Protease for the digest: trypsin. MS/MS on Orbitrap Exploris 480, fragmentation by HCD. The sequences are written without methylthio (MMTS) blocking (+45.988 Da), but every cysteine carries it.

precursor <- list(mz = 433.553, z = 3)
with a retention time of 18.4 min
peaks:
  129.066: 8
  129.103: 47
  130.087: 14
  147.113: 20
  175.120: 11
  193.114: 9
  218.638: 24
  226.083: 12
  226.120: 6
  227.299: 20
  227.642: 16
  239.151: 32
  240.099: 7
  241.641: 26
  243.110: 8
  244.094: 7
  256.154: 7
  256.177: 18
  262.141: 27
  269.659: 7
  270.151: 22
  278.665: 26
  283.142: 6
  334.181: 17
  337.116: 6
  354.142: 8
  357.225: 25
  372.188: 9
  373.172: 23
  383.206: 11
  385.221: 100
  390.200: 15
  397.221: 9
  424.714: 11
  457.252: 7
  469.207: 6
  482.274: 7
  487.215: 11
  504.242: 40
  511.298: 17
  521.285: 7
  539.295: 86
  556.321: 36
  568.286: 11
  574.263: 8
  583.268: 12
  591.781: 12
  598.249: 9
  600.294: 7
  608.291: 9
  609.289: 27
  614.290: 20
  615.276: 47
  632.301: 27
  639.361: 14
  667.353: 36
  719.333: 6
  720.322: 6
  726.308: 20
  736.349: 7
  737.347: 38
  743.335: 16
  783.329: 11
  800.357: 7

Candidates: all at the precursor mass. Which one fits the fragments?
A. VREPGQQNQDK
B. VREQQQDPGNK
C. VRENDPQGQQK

Option A.

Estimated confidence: secure
Ion assignments: y1-H2O 129.10, y1-NH3 130.09, y1 147.11, b3^2 193.11, b2-NH3 239.15, b4^2 241.64, int. QN 243.11, int. QD 244.09, b2 256.18, y2 262.14, b5^2 270.15, int. PGQ 283.14, b6^2 334.18, a3 357.23, y3-H2O 372.19, y3-NH3 373.17, int. REP 383.21, b3 385.22, y3 390.20, b4 482.27, y4-NH3 487.22, y4 504.24, a5 511.30, b5-H2O 521.29, b5 539.30, y10-NH3^2 591.78, y10^2 600.29, y5-H2O 614.29, y5-NH3 615.28, y5 632.30, a6 639.36, b6 667.35, y6-NH3 743.34, y7-NH3 800.36